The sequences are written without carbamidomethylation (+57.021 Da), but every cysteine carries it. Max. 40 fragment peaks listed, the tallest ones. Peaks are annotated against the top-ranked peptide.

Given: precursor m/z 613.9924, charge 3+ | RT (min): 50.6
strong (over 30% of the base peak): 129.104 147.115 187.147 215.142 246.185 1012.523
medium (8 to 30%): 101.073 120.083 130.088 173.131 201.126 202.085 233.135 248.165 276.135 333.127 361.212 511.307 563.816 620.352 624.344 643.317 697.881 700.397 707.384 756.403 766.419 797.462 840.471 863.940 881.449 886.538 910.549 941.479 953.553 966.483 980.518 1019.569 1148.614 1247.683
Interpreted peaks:
- 129.104: y1-H2O
- 147.115: y1
- 120.083: imm(F)
- 173.131: a2
- 886.538: y8-H2O
- 697.881: y12^2+
- 130.088: y1-NH3
- 101.073: imm(Q)
- 201.126: b2
- 863.940: y15^2+
- 624.344: y11^2+
- 1148.614: y10
- 1247.683: y11
- 620.352: y5
- 333.127: internal-SNM
- 248.165: y2
- 1019.569: y9
Proposed sequence: ISNMFVEDGKVLMQTK
Probability: 99%
Not ruled out: none found
Molecular formula: C80H134N20O25S2; Precursor error: +15.4 ppm; Explained intensity: 39%; Cleavages seen: 9 of 15; Order not fixed by the main ion series: N3-M4, D8-V11, L12-Q14

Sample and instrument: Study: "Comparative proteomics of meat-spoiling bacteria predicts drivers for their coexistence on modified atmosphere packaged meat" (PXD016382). Digested with trypsin. MS/MS on Q Exactive HF-X, fragmentation by HCD.